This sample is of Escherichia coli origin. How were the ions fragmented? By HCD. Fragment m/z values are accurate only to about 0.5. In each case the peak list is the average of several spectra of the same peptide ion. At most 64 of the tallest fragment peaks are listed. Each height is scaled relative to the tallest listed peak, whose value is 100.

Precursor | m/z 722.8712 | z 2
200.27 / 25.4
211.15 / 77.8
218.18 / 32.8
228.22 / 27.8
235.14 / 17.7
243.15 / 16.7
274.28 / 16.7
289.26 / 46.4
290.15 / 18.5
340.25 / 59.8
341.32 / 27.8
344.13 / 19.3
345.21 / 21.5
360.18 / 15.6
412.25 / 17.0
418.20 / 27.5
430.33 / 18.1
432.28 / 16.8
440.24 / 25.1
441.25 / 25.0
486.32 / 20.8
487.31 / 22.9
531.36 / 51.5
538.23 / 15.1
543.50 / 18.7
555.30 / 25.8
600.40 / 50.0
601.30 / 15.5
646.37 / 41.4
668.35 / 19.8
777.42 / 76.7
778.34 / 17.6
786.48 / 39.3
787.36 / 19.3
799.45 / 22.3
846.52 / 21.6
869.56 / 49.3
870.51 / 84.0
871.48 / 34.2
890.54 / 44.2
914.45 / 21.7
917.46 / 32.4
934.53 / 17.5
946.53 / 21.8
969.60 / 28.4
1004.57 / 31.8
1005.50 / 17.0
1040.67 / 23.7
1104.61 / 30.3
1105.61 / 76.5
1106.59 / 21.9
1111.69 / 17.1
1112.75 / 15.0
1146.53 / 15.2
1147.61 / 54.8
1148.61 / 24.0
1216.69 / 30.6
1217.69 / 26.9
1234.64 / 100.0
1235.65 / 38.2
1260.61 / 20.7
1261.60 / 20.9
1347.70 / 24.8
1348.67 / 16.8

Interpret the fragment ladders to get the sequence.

The precursor sits at m/z 722.8712 with charge 2+, so the neutral mass is 1443.728 Da.

y ions: C-terminus first, starting mass water plus a proton (19.018):
y2 218.18: +199.16 = a gap consistent with A + K/Q
y3 289.26: +71.08 = A
y4 418.20: +128.94 = E
y5 531.36: +113.16 = L/I
y6 646.37: +115.01 = D
y7 777.42: +131.05 = M
y8 890.54: +113.12 = L/I
y9 1004.57: +114.03 = N
y10 1105.61: +101.04 = T
y11 1234.64: +129.03 = E
y12 1347.70: +113.06 = L/I
From: last y ion; to: whole peptide (MH+); difference: 97.04 = P

The b-ion series, read from the N-terminus, with a start of 1.007 (one proton):
b2 211.15: +210.14 = a gap consistent with L/I + P
b3 340.25: +129.10 = E
b4 441.25: +101.00 = T
b5 555.30: +114.05 = N
b6 668.35: +113.05 = L/I
b7 799.45: +131.10 = M
b8 914.45: +115.00 = D

That gives PLETNLMDLEA<gap 199.16>; these steps do not settle the rest. I and L are not distinguished.

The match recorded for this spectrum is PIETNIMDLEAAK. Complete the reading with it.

AK weighs 199.132, for the gap of 199.16.
Whole peptide: calculated 1443.728 Da, measured 1443.728.

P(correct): 99%
Fragment annotation: 218.18 = y2, 289.26 = y3, 418.20 = y4, 531.36 = y5, 646.37 = y6, 777.42 = y7, 890.54 = y8, 1004.57 = y9, 1105.61 = y10, 1234.64 = y11, 1347.70 = y12, 211.15 = b2, 340.25 = b3, 441.25 = b4, 555.30 = b5, 668.35 = b6, 799.45 = b7, 914.45 = b8, 200.27 = y2-H2O, 538.23 = b5-NH3, 778.34 = y7 M+1, 1005.50 = y9 M+1, 1106.59 = y10 M+1, 1235.65 = y11 M+1, 1348.67 = y12 M+1